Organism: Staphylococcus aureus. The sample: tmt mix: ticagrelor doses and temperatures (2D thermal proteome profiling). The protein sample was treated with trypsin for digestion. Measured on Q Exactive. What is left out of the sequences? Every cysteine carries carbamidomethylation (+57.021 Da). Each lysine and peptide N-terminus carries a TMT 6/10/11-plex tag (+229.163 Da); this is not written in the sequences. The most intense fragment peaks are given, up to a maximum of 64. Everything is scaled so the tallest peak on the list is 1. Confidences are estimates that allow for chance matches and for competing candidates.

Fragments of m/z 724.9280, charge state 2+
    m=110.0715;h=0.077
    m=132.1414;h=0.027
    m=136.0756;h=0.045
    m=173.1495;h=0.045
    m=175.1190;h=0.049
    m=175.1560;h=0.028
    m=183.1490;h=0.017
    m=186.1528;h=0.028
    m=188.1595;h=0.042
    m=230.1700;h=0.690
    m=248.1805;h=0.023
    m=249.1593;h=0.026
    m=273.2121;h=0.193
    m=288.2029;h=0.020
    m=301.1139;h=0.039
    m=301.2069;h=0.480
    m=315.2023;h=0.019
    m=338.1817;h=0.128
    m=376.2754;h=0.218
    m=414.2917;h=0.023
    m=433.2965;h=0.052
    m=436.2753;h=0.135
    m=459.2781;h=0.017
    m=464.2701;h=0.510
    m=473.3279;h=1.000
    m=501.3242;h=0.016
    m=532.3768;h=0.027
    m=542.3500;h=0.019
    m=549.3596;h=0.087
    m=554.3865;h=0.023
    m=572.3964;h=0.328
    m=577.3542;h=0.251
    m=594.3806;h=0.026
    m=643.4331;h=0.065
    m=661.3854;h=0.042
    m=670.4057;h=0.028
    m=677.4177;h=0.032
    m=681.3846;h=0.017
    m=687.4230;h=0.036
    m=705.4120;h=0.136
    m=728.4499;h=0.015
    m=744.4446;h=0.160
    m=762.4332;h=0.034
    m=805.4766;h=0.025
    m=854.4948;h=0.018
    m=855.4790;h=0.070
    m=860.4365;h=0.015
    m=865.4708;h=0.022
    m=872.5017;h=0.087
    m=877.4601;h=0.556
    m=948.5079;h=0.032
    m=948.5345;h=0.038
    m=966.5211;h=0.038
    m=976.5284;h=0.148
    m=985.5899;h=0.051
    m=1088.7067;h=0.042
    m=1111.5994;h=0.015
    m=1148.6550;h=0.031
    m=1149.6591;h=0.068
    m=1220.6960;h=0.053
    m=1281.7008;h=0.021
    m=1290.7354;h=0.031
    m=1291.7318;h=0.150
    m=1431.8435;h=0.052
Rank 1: AYIQGDVPK
Match confidence: high
Could also be: nothing close
Molecular formula: C61[13C]8H111N13[15N]2O18
Precursor mass error: -1.8 ppm
Matched intensity: 79%
Bonds covered: 8 of 8
Order not fixed by the main ion series: none
Interpreted peaks:
    m=110.0715;h=0.077 ?
    m=132.1414;h=0.027 ?
    m=136.0756;h=0.045 imm(Y)
    m=173.1495;h=0.045 ?
    m=175.1190;h=0.049 ?
    m=175.1560;h=0.028 ?
    m=183.1490;h=0.017 ?
    m=186.1528;h=0.028 ?
    m=188.1595;h=0.042 ?
    m=230.1700;h=0.690 cleaved tag
    m=248.1805;h=0.023 ?
    m=249.1593;h=0.026 ?
    m=273.2121;h=0.193 a1
    m=288.2029;h=0.020 ?
    m=301.1139;h=0.039 int(QGD)
    m=301.2069;h=0.480 b1
    m=315.2023;h=0.019 ?
    m=338.1817;h=0.128 ?
    m=376.2754;h=0.218 y1
    m=414.2917;h=0.023 ?
    m=433.2965;h=0.052 ?
    m=436.2753;h=0.135 a2
    m=459.2781;h=0.017 ?
    m=464.2701;h=0.510 b2
    m=473.3279;h=1.000 y2
    m=501.3242;h=0.016 ?
    m=532.3768;h=0.027 ?
    m=542.3500;h=0.019 ?
    m=549.3596;h=0.087 a3
    m=554.3865;h=0.023 y3-H2O
    m=572.3964;h=0.328 y3
    m=577.3542;h=0.251 b3
    m=594.3806;h=0.026 ?
    m=643.4331;h=0.065 ?
    m=661.3854;h=0.042 ?
    m=670.4057;h=0.028 ?
    m=677.4177;h=0.032 a4
    m=681.3846;h=0.017 ?
    m=687.4230;h=0.036 y4
    m=705.4120;h=0.136 b4
    m=728.4499;h=0.015 ?
    m=744.4446;h=0.160 y5
    m=762.4332;h=0.034 b5
    m=805.4766;h=0.025 ?
    m=854.4948;h=0.018 y6-H2O
    m=855.4790;h=0.070 y6-NH3
    m=860.4365;h=0.015 b6-NH3
    m=865.4708;h=0.022 ?
    m=872.5017;h=0.087 y6
    m=877.4601;h=0.556 b6
    m=948.5079;h=0.032 ?
    m=948.5345;h=0.038 a7
    m=966.5211;h=0.038 ?
    m=976.5284;h=0.148 b7
    m=985.5899;h=0.051 y7
    m=1088.7067;h=0.042 ?
    m=1111.5994;h=0.015 ?
    m=1148.6550;h=0.031 y8
    m=1149.6591;h=0.068 ?
    m=1220.6960;h=0.053 ?
    m=1281.7008;h=0.021 ?
    m=1290.7354;h=0.031 ?
    m=1291.7318;h=0.150 ?
    m=1431.8435;h=0.052 ?